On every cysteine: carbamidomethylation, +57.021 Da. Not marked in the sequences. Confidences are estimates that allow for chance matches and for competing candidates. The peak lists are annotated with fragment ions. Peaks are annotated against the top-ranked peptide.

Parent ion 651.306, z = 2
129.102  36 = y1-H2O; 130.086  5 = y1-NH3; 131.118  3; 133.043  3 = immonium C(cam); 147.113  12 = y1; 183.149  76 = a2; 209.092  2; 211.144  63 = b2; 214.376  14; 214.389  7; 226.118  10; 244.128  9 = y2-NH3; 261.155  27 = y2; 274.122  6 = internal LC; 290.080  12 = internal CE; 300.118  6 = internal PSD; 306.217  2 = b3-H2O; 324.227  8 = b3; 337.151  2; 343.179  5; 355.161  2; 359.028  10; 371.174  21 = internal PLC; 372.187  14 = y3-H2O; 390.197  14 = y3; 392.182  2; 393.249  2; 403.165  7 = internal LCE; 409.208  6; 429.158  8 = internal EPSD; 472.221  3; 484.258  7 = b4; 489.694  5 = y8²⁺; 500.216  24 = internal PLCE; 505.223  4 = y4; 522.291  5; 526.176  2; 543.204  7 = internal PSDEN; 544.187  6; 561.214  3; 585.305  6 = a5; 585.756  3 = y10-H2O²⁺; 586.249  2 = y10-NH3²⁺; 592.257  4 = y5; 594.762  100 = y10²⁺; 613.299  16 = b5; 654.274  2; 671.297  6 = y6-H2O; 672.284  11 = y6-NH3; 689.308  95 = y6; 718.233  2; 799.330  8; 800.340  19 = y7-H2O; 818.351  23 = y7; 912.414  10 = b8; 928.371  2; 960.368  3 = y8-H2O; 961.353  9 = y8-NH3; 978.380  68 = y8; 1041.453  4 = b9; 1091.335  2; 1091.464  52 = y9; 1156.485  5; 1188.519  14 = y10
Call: LPLCEPSDENK - 0.99
PTMs: only the fixed ones
Chemical formula: C54H88N14O21S
Matched intensity: 89%
From protein: 4-hydroxy-tetrahydrodipicolinate synthase (dapA, B9L9Q7)
Residues: 267-277
Observed mass: 1300.597 Da
Residues whose order the peaks leave open: none

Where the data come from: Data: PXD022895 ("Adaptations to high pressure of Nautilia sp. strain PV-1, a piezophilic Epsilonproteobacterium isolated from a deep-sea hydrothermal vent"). The biological source of the sample is Nautilia sp. PV-1. Experimental condition: strain: PV-1; material: cells; genome: NZ_CP026530. Digestion protease: trypsin. Analysis was carried out on Q Exactive HF.